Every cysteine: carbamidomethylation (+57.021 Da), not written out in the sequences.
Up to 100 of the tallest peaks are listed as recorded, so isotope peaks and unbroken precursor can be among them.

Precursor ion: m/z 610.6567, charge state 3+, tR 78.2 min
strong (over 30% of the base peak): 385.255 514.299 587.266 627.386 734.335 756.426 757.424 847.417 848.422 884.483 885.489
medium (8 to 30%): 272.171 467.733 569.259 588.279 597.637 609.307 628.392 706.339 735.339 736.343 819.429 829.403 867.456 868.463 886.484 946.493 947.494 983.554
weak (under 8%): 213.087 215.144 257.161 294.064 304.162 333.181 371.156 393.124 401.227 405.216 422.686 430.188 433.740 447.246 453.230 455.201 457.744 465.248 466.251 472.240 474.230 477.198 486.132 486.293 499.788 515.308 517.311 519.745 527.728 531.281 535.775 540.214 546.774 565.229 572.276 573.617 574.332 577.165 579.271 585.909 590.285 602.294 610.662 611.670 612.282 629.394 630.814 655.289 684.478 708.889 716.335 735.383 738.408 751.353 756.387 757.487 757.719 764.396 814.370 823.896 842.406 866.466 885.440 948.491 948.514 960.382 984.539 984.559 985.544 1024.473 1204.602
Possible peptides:
1) KEDVDFIVQELELPR: 99%
Mods: none; Calculated mass: 1828.9571 Da; Explained intensity: 68%; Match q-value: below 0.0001; Observed mass: 1828.948 Da
Fragment assignments: 272.171: y2; 385.255: y3; 514.299: y4; 627.386: y5; 756.426: y6; 884.483: y7; 983.554: y8; 472.240: b4; 587.266: b5; 734.335: b6; 847.417: b7; 946.493: b8; 602.294: b10++; 738.408: y6-H2O; 866.466: y7-H2O; 867.456: y7-NH3; 433.740: y7-H2O++; 569.259: b5-H2O; 716.335: b6-H2O; 829.403: b7-H2O; 819.429: b14-H2O++; 706.339: a6; 610.662: precursor+++; 477.198: internal DVDF; 628.392: y5 isotope; 629.394: y5 2nd isotope; 735.339: b6 isotope; 757.424: y6 isotope; 848.422: b7 isotope; 868.463: y7-NH3 isotope; 885.489: y7 isotope; 947.494: b8 isotope; 948.491: b8 2nd isotope; 984.559: y8 isotope

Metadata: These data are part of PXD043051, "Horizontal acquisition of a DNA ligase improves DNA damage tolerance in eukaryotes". The sample was taken from Adineta vaga. Recorded for this sample: material: whole animal soluble protein extract. Enzymatic digestion was performed using trypsin. Instrument of acquisition: timsTOF Pro.